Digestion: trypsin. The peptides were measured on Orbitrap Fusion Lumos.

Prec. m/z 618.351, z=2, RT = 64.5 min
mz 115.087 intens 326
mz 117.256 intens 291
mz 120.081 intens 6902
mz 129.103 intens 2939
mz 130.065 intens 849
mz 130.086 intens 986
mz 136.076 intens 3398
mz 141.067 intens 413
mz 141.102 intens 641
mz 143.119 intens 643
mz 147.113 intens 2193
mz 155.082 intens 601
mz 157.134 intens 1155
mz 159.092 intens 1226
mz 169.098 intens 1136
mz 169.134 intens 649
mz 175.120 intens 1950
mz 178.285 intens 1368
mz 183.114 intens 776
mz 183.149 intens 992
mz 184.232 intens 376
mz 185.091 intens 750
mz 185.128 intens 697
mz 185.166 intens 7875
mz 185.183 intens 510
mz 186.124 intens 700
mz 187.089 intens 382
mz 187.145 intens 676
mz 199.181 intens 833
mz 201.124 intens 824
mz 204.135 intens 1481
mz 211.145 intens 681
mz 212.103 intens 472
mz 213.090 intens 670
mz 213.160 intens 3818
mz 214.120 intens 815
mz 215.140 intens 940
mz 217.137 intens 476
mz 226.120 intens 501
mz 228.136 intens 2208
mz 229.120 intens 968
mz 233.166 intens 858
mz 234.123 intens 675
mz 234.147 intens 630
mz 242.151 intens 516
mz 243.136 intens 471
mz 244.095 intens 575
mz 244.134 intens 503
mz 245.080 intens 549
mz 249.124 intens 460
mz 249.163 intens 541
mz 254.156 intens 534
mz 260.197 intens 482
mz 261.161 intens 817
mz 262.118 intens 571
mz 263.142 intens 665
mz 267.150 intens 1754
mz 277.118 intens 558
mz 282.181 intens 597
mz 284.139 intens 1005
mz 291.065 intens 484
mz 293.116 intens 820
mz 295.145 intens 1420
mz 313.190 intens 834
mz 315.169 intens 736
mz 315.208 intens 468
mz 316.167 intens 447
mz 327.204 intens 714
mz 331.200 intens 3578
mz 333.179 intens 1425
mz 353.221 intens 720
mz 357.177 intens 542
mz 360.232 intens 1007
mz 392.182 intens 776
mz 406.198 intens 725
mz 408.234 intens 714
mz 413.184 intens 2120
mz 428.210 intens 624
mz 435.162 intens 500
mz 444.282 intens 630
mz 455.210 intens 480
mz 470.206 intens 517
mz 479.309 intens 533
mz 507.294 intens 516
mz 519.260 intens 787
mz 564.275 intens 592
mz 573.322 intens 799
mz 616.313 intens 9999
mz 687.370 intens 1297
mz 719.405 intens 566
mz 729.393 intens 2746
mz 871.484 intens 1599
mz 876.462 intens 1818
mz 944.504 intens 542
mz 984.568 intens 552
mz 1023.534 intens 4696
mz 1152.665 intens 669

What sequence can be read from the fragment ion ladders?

The 2+ precursor at m/z 618.351 corresponds to a neutral mass of 1234.687 Da.

In the y series, reading runs from the C-terminus and begins at water plus a proton (19.018):
y1 147.113: +128.095 = K
y2 204.135: +57.022 = G
y3 333.179: +129.044 = E
y4 519.260: +186.081 = W
y5 616.313: +97.053 = P
y6 729.393: +113.080 = L/I
y7 876.462: +147.069 = F
y8 1023.534: +147.072 = F
What remains between the final y ion and the whole peptide (MH+)? 212.16 = a gap that fits L/I + V (order open)

The b ladder begins at 1.007 (a proton) and is read from the N-terminus:
b2 213.160: +212.153 = a gap that fits L/I + V (order open)
b3 360.232: +147.072 = F
b4 507.294: +147.062 = F

These steps get as far as (212.153 Da)FFLPWEGK, leaving the gaps open. L = Leu or Ile.

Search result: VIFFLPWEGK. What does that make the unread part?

212.153 = VI (calculated 212.152)
Whole peptide: calculated 1234.675 Da, measured 1234.687.

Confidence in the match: good
Ion assignments: [(120.08, "immonium F"), (129.10, "y1-18"), (130.09, "y1-17"), (147.11, "y1"), (159.09, "immonium W"), (183.15, "int LP-28"), (185.17, "a2"), (186.12, "y2-18"), (204.14, "y2"), (211.15, "int LP"), (213.16, "b2"), (233.17, "int IF-28"), (261.16, "int IF"), (267.15, "int FF-28"), (284.14, "int PW"), (295.15, "int FF"), (315.17, "y3-18"), (333.18, "y3"), (360.23, "b3"), (413.18, "int PWE"), (470.21, "int PWEG"), (507.29, "b4"), (519.26, "y4"), (616.31, "y5"), (729.39, "y6"), (876.46, "y7"), (1023.53, "y8")]